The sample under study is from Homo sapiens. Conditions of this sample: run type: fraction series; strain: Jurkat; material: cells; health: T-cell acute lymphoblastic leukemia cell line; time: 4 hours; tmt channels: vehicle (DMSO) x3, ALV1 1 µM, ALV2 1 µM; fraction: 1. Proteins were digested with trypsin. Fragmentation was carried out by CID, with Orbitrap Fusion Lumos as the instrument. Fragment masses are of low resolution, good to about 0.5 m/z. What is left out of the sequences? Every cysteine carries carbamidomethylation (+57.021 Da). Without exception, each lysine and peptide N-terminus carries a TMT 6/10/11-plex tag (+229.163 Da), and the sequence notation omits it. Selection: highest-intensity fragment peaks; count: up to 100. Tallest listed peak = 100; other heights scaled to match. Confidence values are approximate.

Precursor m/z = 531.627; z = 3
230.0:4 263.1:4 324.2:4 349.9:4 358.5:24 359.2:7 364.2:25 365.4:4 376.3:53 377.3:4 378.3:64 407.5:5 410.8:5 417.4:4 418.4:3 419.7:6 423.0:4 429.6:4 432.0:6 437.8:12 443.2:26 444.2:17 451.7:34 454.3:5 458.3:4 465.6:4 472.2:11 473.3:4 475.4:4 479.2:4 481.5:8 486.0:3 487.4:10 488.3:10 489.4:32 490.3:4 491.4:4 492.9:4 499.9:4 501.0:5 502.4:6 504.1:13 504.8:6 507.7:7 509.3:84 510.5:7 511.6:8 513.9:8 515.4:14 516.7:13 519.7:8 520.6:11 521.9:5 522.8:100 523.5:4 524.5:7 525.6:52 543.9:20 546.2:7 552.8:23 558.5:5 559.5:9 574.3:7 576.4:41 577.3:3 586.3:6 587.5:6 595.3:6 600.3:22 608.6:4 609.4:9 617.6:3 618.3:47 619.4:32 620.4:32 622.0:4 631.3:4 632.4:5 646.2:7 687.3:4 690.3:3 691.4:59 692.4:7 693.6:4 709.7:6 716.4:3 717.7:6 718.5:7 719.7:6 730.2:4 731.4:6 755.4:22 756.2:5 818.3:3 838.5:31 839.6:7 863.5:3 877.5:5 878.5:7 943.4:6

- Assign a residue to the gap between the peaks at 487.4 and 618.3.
  The gap equals 130.9 and corresponds to methionine (M), which has a residue mass of 131.0.

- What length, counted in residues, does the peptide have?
  It has 9 residues.

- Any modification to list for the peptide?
  No modification to report.

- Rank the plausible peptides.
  {"WAMHFDSLK": "99%"}

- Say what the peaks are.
  376.3 [y_1]; 377.3 [y_1 isotope]; 378.3 [b_4 2+]; 443.2 [b_5-H2O 2+ or b_5-NH3 2+]; 451.7 [b_5 2+]; 487.4 [b_2]; 488.3 [y_6 2+]; 489.4 [y_2]; 490.3 [y_2 isotope]; 509.3 [b_6 2+]; 525.6 [parent-H2O 3+]; 543.9 [b_7-H2O 2+]; 552.8 [b_7 2+]; 576.4 [y_3]; 577.3 [y_3 isotope]; 600.3 [b_3-H2O or b_8-H2O 2+]; 609.4 [b_8 2+]; 618.3 [b_3]; 691.4 [y_4]; 692.4 [y_4 isotope]; 755.4 [b_4]; 838.5 [y_5]; 839.6 [y_5 isotope]

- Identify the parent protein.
  Coiled-coil domain-containing protein 66 (CCDC66, A2RUB6), residues 363 to 371.

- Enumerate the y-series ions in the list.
  y1, y2, y3, y4, y5 and y6.